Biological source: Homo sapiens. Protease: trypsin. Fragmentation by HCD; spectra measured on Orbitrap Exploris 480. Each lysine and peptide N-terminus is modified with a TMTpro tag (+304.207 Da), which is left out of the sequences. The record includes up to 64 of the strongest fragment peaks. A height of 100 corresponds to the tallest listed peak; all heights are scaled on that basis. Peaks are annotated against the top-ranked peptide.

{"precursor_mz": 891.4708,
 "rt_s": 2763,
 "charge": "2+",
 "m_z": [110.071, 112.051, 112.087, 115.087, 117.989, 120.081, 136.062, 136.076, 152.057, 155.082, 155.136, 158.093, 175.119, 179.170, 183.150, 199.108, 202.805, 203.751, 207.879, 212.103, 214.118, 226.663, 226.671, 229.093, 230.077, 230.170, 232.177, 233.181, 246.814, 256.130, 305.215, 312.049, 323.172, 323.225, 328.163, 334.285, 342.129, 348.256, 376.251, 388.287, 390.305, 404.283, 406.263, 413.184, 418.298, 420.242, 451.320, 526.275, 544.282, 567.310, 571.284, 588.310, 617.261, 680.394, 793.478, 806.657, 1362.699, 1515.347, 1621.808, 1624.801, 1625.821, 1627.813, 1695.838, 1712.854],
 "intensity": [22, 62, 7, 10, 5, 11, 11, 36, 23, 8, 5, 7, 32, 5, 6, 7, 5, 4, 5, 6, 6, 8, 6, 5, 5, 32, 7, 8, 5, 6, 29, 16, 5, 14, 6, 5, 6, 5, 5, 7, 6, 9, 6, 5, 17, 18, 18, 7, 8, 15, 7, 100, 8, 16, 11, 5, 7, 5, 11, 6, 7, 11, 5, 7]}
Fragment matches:
175.119 y1
588.310 y6
1362.699 y13
420.242 b1
567.310 b2
680.394 b3
793.478 b4
158.093 y1-NH3
571.284 y6-NH3
256.130 internal PTG
112.087 imm. R-NH3
120.081 imm. F
305.215 whole tag
Rank 1: DFIIQTGDPTGTGR 90%
Formula: C71[13C]7H125N19[15N]2O26 | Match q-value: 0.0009 | Protein: Peptidyl-prolyl cis-trans isomerase-like 4 (PPIL4, Q8WUA2) | Residues: 48-61 | Species: Homo sapiens | Stretches of unproven order: Q5-D8, P9-G13